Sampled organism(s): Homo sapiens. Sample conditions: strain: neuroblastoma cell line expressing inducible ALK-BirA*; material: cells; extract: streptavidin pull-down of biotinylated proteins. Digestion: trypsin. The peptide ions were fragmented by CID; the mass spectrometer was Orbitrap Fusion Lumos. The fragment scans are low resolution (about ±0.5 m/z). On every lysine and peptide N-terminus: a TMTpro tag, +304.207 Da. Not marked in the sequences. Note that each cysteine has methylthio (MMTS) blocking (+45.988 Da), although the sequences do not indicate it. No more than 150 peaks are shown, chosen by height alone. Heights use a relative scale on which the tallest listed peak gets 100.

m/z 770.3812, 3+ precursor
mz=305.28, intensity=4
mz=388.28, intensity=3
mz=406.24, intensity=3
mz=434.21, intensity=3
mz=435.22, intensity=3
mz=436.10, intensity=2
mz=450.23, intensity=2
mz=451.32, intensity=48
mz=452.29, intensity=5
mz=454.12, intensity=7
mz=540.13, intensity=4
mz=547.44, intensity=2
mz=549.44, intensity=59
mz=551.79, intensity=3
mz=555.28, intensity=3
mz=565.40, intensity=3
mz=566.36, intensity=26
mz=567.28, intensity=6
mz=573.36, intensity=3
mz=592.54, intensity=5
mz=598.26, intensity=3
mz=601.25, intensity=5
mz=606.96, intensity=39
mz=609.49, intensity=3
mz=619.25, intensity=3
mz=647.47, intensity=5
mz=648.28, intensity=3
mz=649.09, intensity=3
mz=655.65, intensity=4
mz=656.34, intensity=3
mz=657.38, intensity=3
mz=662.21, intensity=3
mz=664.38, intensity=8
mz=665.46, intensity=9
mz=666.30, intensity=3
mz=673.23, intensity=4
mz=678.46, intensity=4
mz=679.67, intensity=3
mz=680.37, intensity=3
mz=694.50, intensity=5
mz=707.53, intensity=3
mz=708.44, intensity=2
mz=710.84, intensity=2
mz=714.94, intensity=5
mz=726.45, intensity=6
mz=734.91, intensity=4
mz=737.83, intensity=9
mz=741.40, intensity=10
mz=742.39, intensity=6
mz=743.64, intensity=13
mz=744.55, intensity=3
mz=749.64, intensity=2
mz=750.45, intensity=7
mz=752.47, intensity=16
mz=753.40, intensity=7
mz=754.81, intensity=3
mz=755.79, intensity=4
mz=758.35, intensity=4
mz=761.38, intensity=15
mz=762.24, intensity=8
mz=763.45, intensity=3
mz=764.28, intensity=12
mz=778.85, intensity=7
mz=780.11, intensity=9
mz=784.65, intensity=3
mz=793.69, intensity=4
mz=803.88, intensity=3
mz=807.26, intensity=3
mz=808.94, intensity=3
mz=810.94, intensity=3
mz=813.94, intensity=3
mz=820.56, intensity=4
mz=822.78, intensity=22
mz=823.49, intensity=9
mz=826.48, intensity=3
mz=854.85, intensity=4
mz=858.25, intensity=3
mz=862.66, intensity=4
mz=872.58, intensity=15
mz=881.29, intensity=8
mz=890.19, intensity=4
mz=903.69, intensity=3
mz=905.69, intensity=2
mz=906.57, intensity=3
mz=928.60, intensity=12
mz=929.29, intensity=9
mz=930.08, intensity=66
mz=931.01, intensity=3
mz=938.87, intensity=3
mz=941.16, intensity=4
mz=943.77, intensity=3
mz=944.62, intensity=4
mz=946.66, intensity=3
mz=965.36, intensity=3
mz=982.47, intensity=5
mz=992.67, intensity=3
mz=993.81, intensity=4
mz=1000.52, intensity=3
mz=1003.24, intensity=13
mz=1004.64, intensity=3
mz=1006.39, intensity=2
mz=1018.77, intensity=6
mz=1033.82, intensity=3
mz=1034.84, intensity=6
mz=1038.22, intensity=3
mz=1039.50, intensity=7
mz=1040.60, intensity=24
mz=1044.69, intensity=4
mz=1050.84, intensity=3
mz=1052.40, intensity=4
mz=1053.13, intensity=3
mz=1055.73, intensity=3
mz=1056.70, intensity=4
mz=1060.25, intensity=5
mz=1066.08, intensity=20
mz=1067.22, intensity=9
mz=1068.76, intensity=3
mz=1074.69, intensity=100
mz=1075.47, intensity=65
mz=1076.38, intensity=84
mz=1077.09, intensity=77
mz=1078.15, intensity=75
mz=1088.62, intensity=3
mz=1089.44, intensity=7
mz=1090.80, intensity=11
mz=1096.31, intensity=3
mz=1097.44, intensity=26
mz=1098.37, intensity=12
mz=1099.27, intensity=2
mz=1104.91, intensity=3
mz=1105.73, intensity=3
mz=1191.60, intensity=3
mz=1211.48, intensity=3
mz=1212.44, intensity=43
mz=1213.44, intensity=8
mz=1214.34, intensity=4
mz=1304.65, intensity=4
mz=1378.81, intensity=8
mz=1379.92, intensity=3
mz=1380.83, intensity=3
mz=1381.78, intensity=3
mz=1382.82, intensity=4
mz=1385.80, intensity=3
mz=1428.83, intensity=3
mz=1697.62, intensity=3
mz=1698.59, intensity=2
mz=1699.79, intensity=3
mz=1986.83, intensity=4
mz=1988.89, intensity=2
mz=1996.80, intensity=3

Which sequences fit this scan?
CFCMTDDKVDK (99%)

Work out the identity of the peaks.
451.32	y1
566.36	y2
665.46	y3
664.38	y6++
1428.83	y7
714.94	y7++
928.60	y10++
454.12	b1
601.25	b2
881.29	b4
982.47	b5
1097.44	b6
549.44	b6++
1212.44	b7
822.78	b8++
872.58	b9++
930.08	b10++
573.36	a2
606.96	y5++ or b7++
452.29	y1 isotope
567.28	y2 isotope
666.30	y3 isotope
1098.37	b6 isotope
1213.44	b7 isotope

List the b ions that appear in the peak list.
b1, b2, b4, b5, b6, b7, b8, b9 and b10.

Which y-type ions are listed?
y1, y2, y3, y6, y7 and y10.